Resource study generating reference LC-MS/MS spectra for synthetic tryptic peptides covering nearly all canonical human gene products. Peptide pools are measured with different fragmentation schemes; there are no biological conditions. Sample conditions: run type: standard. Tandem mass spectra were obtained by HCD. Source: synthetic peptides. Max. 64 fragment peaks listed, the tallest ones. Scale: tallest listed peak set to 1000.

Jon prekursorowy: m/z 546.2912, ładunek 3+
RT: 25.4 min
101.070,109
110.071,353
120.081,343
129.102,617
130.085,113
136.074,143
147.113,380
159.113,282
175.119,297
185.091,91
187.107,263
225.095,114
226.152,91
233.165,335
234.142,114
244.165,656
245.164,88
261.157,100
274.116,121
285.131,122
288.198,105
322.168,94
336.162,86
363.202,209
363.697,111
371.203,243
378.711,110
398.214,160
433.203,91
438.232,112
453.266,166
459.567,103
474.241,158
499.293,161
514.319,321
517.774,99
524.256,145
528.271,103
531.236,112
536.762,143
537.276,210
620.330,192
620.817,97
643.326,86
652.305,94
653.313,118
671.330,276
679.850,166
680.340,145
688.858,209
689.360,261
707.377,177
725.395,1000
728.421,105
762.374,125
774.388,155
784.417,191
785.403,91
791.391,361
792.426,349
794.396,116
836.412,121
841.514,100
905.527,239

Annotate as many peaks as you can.
101.070,imm(Q)
110.071,imm(H)
120.081,imm(F)
129.102,y1-H2O+
130.085,y1-NH3+
147.113,y1+
233.165,a2+
234.142,y2+
261.157,b2+
363.202,y6++
371.203,y3+
398.214,b3+
499.293,y4+
620.330,y10++
653.313,b5-H2O+
671.330,b5+
679.850,y11-H2O++
680.340,y11-NH3++
688.858,y11++
689.360,y11++ isotope
707.377,y6-H2O+
725.395,y6+
784.417,b6+
836.412,y7-NH3+

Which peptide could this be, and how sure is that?
1) IFHSWLQPEKHSK: very strong

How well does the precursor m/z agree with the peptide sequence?
With a calculated m/z of 546.2913, the error comes to -0.2 ppm.